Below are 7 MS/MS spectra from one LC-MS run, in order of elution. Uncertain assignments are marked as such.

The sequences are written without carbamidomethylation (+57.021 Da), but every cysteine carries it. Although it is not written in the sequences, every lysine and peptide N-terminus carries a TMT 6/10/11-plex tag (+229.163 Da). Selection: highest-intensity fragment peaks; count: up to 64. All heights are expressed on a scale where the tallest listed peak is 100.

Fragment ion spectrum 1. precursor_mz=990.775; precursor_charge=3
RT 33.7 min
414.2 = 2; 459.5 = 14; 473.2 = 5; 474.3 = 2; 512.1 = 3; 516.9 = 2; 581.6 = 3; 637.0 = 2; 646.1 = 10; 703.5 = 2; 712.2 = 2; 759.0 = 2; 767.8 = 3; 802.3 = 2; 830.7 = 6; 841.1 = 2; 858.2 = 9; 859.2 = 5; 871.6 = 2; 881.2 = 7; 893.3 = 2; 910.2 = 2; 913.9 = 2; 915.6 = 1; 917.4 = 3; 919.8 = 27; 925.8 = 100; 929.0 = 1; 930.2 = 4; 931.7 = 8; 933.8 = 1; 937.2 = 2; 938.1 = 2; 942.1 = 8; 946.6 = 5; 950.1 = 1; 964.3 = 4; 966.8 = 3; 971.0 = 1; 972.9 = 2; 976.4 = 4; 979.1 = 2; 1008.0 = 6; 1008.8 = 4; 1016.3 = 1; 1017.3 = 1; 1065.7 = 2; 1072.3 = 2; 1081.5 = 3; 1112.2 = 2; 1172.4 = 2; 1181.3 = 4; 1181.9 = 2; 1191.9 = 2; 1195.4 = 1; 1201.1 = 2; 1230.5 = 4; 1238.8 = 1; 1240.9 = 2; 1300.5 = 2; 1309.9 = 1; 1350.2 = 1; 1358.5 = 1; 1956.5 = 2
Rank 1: S(ph)DAEEDGVTGS(ph)QDEEDSKPK
P(correct): 80%
Competing matches: S(ph)DAEEDGVT(ph)GSQDEEDSKPK (20%)
Same sequence; the site is what is uncertain.
From protein: Calnexin (Canx, P35564)
What each peak is (top candidate): y4++ (459.5) | y7++ (646.1) | b6-H3PO4 (858.2) | y12-H3PO4++ (881.2) | y14++ (1008.0) | y2 (473.2) | b6-H3PO4 isotope (859.2) | y18++ (1230.5) | y18-H3PO4++ (1181.3) | y4 (917.4) | y16-H3PO4++ (1081.5) | b2 (512.1) | y6++ (581.6) | y10-H3PO4++ (802.3) | b2-H3PO4 (414.2) | y2 isotope (474.3) | b10-H3PO4 (1172.4)

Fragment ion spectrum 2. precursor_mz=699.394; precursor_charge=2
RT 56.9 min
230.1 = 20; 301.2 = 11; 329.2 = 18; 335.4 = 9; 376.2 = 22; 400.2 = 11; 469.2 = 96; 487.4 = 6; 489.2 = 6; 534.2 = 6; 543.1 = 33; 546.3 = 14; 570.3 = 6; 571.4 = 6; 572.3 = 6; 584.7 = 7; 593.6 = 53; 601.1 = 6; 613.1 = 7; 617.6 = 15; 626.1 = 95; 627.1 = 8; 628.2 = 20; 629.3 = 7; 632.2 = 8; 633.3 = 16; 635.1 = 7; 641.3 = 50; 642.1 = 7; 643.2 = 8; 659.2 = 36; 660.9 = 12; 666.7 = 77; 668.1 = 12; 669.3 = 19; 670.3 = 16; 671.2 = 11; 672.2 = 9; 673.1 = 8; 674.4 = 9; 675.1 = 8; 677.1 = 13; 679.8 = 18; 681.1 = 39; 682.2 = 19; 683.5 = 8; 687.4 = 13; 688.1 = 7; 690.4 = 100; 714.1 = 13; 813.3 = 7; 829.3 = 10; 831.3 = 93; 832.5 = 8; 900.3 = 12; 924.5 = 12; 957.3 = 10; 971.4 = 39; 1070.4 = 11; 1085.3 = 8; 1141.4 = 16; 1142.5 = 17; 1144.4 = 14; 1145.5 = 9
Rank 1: VAS(ph)PTSGLK
P(correct): 95%
Competing matches: none close
Intensity explained: 35% | From protein: Insulin receptor substrate 2 (Irs2, P81122) | Stretches of unproven order: P4-T5
What each peak is: prec-H2O++ (690.4) | b3-H3PO4 (469.2) | y6 (831.3) | y8-H3PO4 (971.4) | y1 (376.2) | b1 (329.2) | y4 (633.3) | y3 (546.3) | b8-H3PO4 (924.5) | b2 (400.2) | a1 (301.2) | y6 isotope (832.5) | y6-H2O (813.3) | y2 (489.2)

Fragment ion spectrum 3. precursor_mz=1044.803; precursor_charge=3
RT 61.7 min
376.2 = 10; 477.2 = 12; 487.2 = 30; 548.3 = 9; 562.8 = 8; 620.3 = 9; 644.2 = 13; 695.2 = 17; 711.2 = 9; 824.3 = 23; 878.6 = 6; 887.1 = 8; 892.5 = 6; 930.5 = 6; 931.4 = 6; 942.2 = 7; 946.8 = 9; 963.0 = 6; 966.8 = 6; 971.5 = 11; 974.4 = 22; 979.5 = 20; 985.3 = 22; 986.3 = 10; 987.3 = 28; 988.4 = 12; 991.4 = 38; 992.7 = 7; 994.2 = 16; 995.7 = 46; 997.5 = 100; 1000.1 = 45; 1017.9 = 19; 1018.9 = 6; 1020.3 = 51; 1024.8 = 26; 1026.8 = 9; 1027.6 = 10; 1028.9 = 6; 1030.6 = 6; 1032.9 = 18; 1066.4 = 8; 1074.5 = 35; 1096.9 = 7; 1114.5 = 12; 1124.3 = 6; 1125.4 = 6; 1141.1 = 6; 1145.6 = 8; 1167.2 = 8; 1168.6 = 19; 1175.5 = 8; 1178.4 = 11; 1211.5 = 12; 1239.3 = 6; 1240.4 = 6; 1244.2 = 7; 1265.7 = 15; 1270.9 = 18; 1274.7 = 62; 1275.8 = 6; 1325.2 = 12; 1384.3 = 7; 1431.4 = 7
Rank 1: STS(ph)PTSDSISSSSSSADDHYEFATK
P(correct): 70%
Competing matches: S(ph)TSPTSDSISSSSSSADDHYEFATK (15%); ST(ph)SPTSDSISSSSSSADDHYEFATK (10%)
Same sequence; the site is what is uncertain.
From protein: Forkhead box protein N3 (Foxn3, Q499D0)
What each peak is (top candidate): y22++ (1274.7) | b18-H2O++ (995.7) | y18++ (1074.5) | b3-H3PO4 (487.2) | y6 (987.3) | b19-H3PO4++ (1024.8) | y5 (824.3) | y16++ or b8-H3PO4 (974.4) | b7 (985.3) | y4 (695.2) | y6 isotope (988.4) | y2 (477.2) | y1 (376.2) | b7 isotope (986.3) | y3 (548.3) | y8++ (620.3) | b9-H2O or y20-NH3++ (1167.2) | y20++ (1175.5) | b22-H3PO4++ (1244.2) | y8 (1239.3) | y7 (1124.3)

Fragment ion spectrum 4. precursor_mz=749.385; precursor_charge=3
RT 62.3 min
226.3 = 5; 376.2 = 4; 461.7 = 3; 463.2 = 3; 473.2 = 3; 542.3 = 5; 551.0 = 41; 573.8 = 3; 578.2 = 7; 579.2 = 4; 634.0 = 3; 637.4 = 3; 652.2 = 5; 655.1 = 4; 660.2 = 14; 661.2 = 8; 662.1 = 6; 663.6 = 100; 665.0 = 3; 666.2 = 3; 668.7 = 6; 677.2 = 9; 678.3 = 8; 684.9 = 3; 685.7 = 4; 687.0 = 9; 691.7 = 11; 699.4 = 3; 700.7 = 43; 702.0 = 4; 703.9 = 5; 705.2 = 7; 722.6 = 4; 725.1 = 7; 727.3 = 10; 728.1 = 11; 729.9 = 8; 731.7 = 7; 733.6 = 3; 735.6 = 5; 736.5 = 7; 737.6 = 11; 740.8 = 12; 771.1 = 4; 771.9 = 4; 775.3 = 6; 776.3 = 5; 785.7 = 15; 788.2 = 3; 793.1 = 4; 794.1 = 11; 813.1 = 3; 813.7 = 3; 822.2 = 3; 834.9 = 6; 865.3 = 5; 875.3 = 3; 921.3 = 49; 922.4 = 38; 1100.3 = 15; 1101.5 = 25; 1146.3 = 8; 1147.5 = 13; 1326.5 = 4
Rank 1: VS(ph)PSIQPQPQSQPTSLSR
P(correct): 85%
Competing matches: VSPS(ph)IQPQPQSQPTSLSR (5%)
Same sequence; the site is what is uncertain.
Intensity explained: 43% | From protein: Tensin-1 (Tns1, E9Q0S6) | Stretches of unproven order: V1-I5, P7-Q8, P9-Q10, P13-R18
What each peak is (top candidate): y12++ (663.6) | b6 (921.3) | y10++ (551.0) | y10 (1100.3) | y6 (660.2) | b12++ (794.1) | y13++ (727.3) | b10-H2O++ (677.2) | b11++ (729.9) | b8 (1146.3) | y6 isotope (661.2) | b10-H3PO4++ (637.4) | y8 (875.3) | y7 (788.2)

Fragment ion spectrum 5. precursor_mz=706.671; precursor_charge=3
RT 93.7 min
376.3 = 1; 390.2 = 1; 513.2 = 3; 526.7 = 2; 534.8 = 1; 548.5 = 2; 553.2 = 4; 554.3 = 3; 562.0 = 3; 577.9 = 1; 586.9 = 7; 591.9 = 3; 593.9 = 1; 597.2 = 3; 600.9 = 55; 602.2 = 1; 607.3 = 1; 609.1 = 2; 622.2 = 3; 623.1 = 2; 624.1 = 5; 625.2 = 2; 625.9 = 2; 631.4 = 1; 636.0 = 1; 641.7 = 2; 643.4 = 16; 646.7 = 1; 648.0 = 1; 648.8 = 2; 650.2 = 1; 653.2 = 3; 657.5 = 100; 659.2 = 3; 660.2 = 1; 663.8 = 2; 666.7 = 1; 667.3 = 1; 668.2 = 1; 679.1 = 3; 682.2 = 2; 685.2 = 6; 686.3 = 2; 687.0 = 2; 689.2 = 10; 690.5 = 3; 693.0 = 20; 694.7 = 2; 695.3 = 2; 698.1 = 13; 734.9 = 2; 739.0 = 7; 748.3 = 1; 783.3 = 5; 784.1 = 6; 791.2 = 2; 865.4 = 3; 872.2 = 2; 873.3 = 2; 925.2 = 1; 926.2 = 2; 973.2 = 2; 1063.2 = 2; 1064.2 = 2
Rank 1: EGS(ph)SIPELADSVAYQSR
P(correct): 40%
Competing matches: EGSS(ph)IPELADSVAYQSR (40%); EGSSIPELADS(ph)VAYQSR (5%)
Same sequence; the site is what is uncertain.
From protein: A-kinase anchor protein 9 (Akap9, Q70FJ1)
What each peak is (top candidate): b11++ (698.1) | b11-H2O++ (689.2) | b5-H3PO4 (685.2) | y5 (624.1) | y4 (553.2) | b9++ (597.2) | b8++ (562.0) | b9-H3PO4++ (548.5) | y5 isotope (625.2) | b5-H3PO4 isotope (686.3)

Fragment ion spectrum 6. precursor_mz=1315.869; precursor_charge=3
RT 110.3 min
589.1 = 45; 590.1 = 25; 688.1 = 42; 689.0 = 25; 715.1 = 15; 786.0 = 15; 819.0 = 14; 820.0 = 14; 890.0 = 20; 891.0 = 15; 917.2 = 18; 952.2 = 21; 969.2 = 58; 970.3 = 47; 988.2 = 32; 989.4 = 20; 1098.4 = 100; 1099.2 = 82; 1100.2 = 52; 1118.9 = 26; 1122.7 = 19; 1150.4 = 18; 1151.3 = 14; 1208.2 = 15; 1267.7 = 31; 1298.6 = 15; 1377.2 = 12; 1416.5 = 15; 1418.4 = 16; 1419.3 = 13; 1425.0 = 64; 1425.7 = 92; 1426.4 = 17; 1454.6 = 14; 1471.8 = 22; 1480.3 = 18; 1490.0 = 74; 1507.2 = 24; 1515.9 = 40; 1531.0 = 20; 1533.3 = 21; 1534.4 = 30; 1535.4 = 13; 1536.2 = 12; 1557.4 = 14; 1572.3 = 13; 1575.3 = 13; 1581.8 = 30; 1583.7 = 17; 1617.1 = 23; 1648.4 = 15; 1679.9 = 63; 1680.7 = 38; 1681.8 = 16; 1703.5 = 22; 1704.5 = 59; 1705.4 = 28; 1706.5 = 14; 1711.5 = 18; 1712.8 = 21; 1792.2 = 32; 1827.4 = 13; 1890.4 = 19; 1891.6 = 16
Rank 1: EETPPSVEPEEEEDTEDAGLDDWEAMAS(ph)DEER
P(correct): 90%
Competing matches: none close
Intensity explained: 36% | From protein: Eukaryotic translation initiation factor 5B (Eif5b, Q05D44) | Stretches of unproven order: E1-T3, P4-V7, P9-E13, D14-A18, D22-E24, S28-R32
What each peak is: b8 (1098.4) | b8 isotope (1099.2) | y24++ (1425.0) | b7 (969.2) | b3 (589.1) | y6-H3PO4 (688.1) | y8 (988.2) | y28-H3PO4++ or y27++ (1581.8) | y14 (1703.5) | y12 (1533.3) | y8 isotope (989.4) | y7 (917.2) | b19++ (1150.4) | b13 (1711.5) | y11 (1418.4) | y6 (786.0) | y5 (715.1) | y7-H3PO4 (819.0) | y11 isotope (1419.3)

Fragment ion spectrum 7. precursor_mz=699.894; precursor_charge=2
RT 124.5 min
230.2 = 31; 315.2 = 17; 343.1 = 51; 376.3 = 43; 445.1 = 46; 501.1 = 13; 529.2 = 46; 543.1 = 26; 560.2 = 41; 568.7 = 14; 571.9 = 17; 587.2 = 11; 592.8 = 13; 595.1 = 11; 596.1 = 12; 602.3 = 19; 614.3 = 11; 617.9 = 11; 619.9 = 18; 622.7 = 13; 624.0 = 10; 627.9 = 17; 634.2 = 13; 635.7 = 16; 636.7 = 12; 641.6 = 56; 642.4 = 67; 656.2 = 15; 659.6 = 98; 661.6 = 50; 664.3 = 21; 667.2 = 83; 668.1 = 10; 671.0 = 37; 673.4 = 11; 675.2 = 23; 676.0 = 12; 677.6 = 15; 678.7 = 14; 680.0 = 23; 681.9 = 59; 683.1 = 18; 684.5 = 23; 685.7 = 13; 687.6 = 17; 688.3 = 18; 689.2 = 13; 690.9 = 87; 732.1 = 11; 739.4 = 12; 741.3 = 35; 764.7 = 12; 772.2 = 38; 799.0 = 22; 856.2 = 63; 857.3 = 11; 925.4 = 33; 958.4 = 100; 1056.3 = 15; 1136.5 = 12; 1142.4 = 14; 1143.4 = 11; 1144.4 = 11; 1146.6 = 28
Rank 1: IWLVDS(ph)K
P(correct): 98%
Competing matches: none close
Intensity explained: 43% | From protein: NADP-dependent malic enzyme (Me1, P06801) | Stretches of unproven order: none
What each peak is: y6-H3PO4 (958.4) | prec-H2O++ (690.9) | b3 (642.4) | b5 (856.2) | b1 (343.1) | b2 (529.2) | y2-H3PO4 (445.1) | y1 (376.3) | y3-H3PO4 (560.2) | y5-H3PO4 (772.2) | b4 (741.3) | b6-H3PO4 (925.4) | y2 (543.1) | a1 (315.2) | y6 (1056.3) | a2 (501.1) | b5 isotope (857.3) | a3 (614.3)

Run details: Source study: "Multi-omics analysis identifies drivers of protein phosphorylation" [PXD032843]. The biological material was derived from Mus musculus. The study asks which genetic factors drive protein phosphorylation across genetically diverse mice. Heart, kidney and liver from one male and one female mouse of each of 58 Collaborative Cross strains were profiled for proteins, phosphopeptides and transcripts. Phosphorylation QTL were mapped and mediation analysis identified kinases and other regulators. Each run is a TMT multiplex of many mice. The sample: strain: Collaborative Cross strains (mixed in multiplex); material: liver; treatment: fasted 6 hours; extract: Fe-NTA phosphopeptide enrichment; multiplexed samples: male and female mice of 58 Collaborative Cross strains plus pooled reference. Enzymatic digestion was performed using trypsin. Fragmented using CID. Expect fragment mass errors of up to 0.5 m/z.